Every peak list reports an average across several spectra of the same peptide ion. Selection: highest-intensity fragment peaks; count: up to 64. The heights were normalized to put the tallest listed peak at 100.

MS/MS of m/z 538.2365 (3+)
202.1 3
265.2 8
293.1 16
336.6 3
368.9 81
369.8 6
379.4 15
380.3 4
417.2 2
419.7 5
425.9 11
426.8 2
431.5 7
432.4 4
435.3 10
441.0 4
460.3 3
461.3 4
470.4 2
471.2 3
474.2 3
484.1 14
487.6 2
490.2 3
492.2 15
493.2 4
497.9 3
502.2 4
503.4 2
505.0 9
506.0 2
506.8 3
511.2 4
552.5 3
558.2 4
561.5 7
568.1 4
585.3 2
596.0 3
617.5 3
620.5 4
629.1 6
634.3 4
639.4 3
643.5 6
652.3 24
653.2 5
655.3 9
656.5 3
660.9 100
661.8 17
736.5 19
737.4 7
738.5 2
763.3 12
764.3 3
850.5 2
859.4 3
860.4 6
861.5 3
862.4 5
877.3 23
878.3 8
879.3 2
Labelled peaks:
mz,ion
265.2,a2
293.1,b2
368.9,y6 2+
379.4,y3
380.3,y3 M+1
425.9,y7 2+
492.2,y4
493.2,y4 M+1
505.0,b4
506.0,b4 M+1
634.3,b5
639.4,y5
660.9,y11 2+
736.5,y6
737.4,y6 M+1
763.3,b6
764.3,b6 M+1
850.5,y7
877.3,b7
878.3,b7 M+1
ID: YEPDEENPM[+15.9949]LGFR [near certain]
Modified residues: oxidation on M9 | Formula: C70H101N17O25S | Backbone bonds with an ion: 8 of 12 | Species: Escherichia coli

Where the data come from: Source organism: Escherichia coli. Frag. method: CID. Expect fragment mass errors of up to 0.5 m/z.